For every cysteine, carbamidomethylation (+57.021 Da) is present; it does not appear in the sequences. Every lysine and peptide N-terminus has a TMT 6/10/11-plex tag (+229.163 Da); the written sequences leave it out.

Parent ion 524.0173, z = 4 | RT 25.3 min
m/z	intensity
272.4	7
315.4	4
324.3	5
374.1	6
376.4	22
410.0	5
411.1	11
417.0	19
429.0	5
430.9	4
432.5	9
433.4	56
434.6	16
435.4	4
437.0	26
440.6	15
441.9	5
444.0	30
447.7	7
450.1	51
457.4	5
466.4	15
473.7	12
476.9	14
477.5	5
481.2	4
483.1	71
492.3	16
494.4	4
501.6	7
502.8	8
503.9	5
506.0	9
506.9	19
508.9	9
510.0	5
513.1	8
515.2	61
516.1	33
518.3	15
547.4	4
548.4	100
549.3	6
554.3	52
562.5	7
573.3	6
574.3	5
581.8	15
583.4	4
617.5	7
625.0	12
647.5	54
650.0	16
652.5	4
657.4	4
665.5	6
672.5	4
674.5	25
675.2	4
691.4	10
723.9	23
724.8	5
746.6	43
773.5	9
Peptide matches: unidentified

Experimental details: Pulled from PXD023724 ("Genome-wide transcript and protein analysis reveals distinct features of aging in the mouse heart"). Organism: Mus musculus. Experimental condition: strain: Diversity Outbred; material: heart; mixed in run: 10 mice of ages 6, 12 and 18 months, both sexes. Protease: trypsin. Which instrument and fragmentation? Orbitrap Fusion and CID. Fragment m/z values are accurate only to about 0.5.